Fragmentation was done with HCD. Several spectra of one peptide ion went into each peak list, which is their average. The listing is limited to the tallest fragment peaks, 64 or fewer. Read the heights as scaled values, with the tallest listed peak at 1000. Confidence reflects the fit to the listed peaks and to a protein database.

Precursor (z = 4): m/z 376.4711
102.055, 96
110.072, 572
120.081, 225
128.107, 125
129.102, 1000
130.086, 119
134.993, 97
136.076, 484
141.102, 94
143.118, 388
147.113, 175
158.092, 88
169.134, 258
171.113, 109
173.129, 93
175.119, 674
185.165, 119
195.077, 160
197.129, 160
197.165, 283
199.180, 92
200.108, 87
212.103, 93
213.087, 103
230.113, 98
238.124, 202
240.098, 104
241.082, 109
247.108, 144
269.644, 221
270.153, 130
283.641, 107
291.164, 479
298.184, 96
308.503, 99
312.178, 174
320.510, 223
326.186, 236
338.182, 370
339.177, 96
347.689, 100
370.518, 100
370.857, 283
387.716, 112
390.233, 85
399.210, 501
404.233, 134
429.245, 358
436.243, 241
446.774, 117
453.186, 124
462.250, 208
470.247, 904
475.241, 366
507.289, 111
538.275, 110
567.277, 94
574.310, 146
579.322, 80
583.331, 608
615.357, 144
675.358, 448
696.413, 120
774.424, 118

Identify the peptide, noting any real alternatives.
1. KIPAHM[+15.9949]IIIASHR: firm, 99%

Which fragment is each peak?
m/z 175.12: y1
m/z 312.18: y2
m/z 399.21: y3
m/z 200.11: y3²⁺
m/z 470.25: y4
m/z 583.33: y5
m/z 696.41: y6
m/z 347.69: b6²⁺
m/z 404.23: b7²⁺
m/z 158.09: y1-NH3
m/z 574.31: y10-NH3²⁺
m/z 197.13: b4-NH3²⁺
m/z 339.18: b6-NH3²⁺
m/z 453.19: PAHM[+15.9949] internal
m/z 110.07: imm(H)

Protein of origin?
Universal stress protein F (uspF, P37903), residues 105 to 117.

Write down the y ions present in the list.
y1, y2, y3, y4, y5 and y6.

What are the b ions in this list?
b6 and b7.

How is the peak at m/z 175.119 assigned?
You are looking at y1 at m/z 175.119, which corresponds to the last residue (R), charge 1+.